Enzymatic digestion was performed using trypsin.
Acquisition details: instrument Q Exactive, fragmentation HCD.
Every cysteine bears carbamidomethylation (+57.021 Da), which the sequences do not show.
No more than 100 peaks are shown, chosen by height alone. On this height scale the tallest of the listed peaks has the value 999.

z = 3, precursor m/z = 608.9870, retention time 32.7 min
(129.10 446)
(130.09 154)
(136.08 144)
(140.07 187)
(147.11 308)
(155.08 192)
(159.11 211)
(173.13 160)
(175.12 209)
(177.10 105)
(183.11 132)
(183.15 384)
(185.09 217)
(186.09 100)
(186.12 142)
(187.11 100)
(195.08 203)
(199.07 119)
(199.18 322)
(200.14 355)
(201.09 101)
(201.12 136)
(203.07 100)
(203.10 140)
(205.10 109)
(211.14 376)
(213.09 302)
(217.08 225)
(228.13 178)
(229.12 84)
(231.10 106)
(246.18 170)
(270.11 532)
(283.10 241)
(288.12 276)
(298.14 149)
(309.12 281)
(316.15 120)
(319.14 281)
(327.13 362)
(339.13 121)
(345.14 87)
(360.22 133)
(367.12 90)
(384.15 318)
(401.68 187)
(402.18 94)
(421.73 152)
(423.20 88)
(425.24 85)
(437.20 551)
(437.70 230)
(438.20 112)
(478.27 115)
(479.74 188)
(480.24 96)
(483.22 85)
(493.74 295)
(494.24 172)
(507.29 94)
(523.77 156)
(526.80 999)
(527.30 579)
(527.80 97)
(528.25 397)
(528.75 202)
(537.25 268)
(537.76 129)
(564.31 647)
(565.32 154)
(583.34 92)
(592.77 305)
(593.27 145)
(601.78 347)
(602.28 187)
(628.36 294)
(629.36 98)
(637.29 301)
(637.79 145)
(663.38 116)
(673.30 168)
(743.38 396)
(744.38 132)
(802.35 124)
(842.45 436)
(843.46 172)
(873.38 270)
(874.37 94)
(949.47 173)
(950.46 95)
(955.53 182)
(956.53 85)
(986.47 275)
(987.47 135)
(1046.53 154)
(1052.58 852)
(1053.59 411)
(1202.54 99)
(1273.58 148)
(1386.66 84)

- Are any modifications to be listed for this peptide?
  No reportable modification.

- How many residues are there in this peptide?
  Number of residues: 16.

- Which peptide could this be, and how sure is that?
  ETNLDSLPLVDTHSKR
P(correct): 99%
Next best: -

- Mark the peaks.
  175.12 -> y(1), 743.38 -> y(6), 842.45 -> y(7), 421.73 -> y(7) 2+, 955.53 -> y(8), 478.27 -> y(8) 2+, 1052.58 -> y(9), 526.80 -> y(9) 2+, 583.34 -> y(10) 2+, 231.10 -> b(2), 345.14 -> b(3), 213.09 -> b(2)-H2O, 327.13 -> b(3)-H2O, 203.10 -> a(2), 298.14 -> int(LDS-H2O), 316.15 -> int(LDS), 425.24 -> int(PLVD), 527.30 -> y(9) 2+ iso1, 527.80 -> y(9) 2+ iso2, 744.38 -> y(6) iso1, 843.46 -> y(7) iso1, 956.53 -> y(8) iso1, 1053.59 -> y(9) iso1

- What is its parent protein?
  Vimentin (VIM, P08670), residues 425 to 440.